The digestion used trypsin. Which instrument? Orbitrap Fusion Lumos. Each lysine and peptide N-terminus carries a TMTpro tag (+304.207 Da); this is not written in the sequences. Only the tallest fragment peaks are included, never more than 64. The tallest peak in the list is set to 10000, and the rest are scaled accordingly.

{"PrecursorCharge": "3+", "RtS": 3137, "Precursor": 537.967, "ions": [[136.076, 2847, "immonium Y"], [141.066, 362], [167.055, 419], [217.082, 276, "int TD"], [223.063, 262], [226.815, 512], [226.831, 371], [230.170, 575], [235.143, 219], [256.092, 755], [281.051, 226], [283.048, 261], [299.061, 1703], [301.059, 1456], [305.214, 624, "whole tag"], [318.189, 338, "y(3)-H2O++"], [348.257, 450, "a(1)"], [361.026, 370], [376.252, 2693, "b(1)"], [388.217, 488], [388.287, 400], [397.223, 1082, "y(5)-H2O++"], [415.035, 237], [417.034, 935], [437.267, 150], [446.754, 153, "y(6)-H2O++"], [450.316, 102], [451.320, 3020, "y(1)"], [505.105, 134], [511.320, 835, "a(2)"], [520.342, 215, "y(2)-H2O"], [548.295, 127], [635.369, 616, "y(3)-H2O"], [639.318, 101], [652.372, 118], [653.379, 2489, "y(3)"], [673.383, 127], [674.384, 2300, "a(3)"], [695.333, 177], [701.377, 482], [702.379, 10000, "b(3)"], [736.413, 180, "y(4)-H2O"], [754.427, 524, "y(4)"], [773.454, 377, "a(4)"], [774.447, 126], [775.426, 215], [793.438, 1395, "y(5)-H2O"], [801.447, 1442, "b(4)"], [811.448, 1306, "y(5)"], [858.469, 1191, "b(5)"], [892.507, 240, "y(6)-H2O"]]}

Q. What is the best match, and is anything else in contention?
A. AYYVGTDSK
How sure: secure

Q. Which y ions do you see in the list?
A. y1, y3, y4 and y5.

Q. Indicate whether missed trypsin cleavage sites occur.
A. No missed sites.

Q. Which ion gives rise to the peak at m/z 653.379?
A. The peak at m/z 653.379 belongs to y(3), i.e. the last 3 residues (DSK), charge 1+.

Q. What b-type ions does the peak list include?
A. b1, b3, b4 and b5.